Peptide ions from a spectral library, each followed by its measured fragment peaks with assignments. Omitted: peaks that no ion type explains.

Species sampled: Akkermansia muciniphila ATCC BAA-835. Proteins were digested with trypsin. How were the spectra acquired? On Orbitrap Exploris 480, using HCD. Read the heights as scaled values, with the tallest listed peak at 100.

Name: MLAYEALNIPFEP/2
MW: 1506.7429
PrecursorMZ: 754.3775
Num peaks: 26
102.055 16 imm. E
104.053 13 imm. M
116.071 100 y1
120.081 30 imm. F
136.076 13 imm. Y
217.135 41 a2
227.103 44 y2-H2O
228.135 6 internal LN
235.109 4 internal AY
245.131 46 b2
277.119 8 internal FE
299.173 5 internal ALN
316.169 11 b3
364.149 8 internal AYE
374.172 72 y3-H2O
412.257 4 internal ALNI
435.188 4 internal AYEA
477.234 5 internal LAYE
489.235 28 y4
608.275 6 b5
679.311 16 b6
792.399 12 b7
878.446 6 a8
889.422 10 b8-NH3
906.441 23 b8
1019.525 25 b9
Conf.: confident

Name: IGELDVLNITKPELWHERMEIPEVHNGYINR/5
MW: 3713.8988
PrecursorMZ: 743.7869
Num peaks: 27
102.055 32 imm. E
110.071 70 imm. H
136.076 33 imm. Y
143.118 28 a2
171.113 79 b2
175.119 29 y1
300.155 83 b3
328.188 17 internal LDV
366.176 16 internal EVH
415.183 22 internal GELD
437.220 58 y7++
486.755 61 y8++
565.315 16 y4
599.802 36 y10++
622.328 43 y5
736.374 91 y6
740.386 15 p-NH3^5
837.426 24 b8-NH3
840.420 100 y20+++
854.469 16 b8
873.435 29 y7
916.791 65 y22+++
954.495 21 y23+++
1030.197 30 y25+++
1101.567 18 y27+++
1198.598 17 y10
1260.118 58 y20++
Conf.: confident

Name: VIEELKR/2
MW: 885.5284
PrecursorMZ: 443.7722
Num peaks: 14
102.055 5 imm. E
112.087 5 imm. R-NH3
175.119 30 y1
185.164 51 a2
213.159 11 b2
303.212 5 y2
328.690 10 y5-H2O++
394.238 15 y6++
416.293 7 y3
545.343 18 y4
656.377 7 y5-H2O
657.353 5 y5-NH3
674.382 100 y5
787.471 23 y6
Conf.: confident

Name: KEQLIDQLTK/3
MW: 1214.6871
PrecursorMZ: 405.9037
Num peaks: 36
101.071 6 imm. Q
101.108 4 a1
129.102 55 y1-H2O
130.086 20 y1-NH3
147.113 29 y1
187.144 4 internal LT-CO
197.129 4 internal LT-H2O
214.155 3 internal QL-CO
215.139 5 internal LT
229.119 3 internal ID
230.150 12 a2
236.151 5 y4-H2O++
240.135 12 b2-H2O
242.151 8 internal QL
244.093 27 internal DQ
248.160 58 y2
258.109 7 internal EQ
258.146 12 b2
294.154 4 y5-NH3++
357.178 14 internal IDQ
361.245 34 y3
368.192 13 b3-H2O
369.175 9 b3-NH3
386.203 34 b3
471.293 21 y4-H2O
472.278 25 y4-NH3
481.275 20 b4-H2O
482.258 17 b4-NH3
489.304 16 y4
499.288 89 b4
586.317 10 y5-H2O
587.302 10 y5-NH3
604.330 100 y5
612.373 7 b5
717.415 15 y6
727.399 5 b6
Conf.: confident

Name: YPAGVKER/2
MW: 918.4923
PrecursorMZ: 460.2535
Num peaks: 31
112.086 1 imm. R-NH3
136.076 35 imm. Y
141.102 7 internal PA-CO
158.092 3 y1-NH3
169.097 8 internal PA
175.119 19 y1
226.118 3 internal PAG
228.135 3 internal AGV
233.128 11 a2
261.124 9 b2
294.676 3 y5++
304.161 2 y2
314.152 2 b3-H2O
325.187 2 internal PAGV
330.196 9 y6++
332.160 3 b3
369.718 1 y7-H2O++
370.213 2 y7-NH3++
378.722 100 y7++
414.247 1 y3-H2O
415.233 1 y3-NH3
432.258 8 y3
451.249 5 p-H2O++
451.743 7 p-NH3++
531.326 3 y4
571.321 1 y5-NH3
588.346 35 y5
642.361 3 y6-NH3
659.383 61 y6
739.417 1 y7-NH3
756.436 24 y7
Conf.: confident

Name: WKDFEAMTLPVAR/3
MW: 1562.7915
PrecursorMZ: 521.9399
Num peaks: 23
102.055 2 imm. E
104.053 14 imm. M
120.081 5 imm. F
159.092 7 imm. W
175.119 9 y1
221.642 18 y4++
246.157 4 y2
298.153 4 b2-NH3
345.225 6 y3
392.147 2 internal DFE
424.267 2 y4-H2O
425.253 6 y4-NH3
442.278 100 y4
463.184 4 internal DFEA
555.363 14 y5
656.410 27 y6
706.330 3 b5
760.337 4 b6-NH3
777.352 10 b6
840.482 2 y8-H2O
908.402 5 b7
991.435 8 b8-H2O
1009.447 5 b8
Conf.: confident